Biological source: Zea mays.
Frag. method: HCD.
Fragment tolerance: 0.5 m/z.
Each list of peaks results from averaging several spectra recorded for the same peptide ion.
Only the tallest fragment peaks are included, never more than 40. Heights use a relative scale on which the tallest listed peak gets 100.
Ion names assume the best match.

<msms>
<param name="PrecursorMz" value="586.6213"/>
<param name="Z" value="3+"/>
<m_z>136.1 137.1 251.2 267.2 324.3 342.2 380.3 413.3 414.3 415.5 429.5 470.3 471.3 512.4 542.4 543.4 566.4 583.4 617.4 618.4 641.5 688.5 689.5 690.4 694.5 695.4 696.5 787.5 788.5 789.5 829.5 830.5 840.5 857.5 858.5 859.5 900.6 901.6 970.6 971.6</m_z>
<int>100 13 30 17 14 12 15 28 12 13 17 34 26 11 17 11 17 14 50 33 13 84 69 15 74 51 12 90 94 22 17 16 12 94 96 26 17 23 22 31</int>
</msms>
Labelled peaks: y3 +HEK 413.3; y4 +G 470.3; y5 +F 617.4; y6 +A 688.5; y7 +V 787.5; y8 +I 900.6; b2 +LH 251.2; b3 +E 380.3; b5 +GE 566.4; b7 +Q(deam)Y 858.5; b8 +I 971.6; b7-H2O 840.5; imm(Y) 136.1; b7 isotope 859.5
Plausible peptides:
1) LHEGEQ(deam)YIVAFGHEK	99%
Modifications: deamidation on Q6 | Formula: C80H116N20O25 | Calculated monoisotopic mass: 1756.8420 Da | Explained intensity: 46% | Bonds covered: 9 of 14 | Residues the ladder does not order: L1-H2, G4-E5, Q6-Y7, H13-K15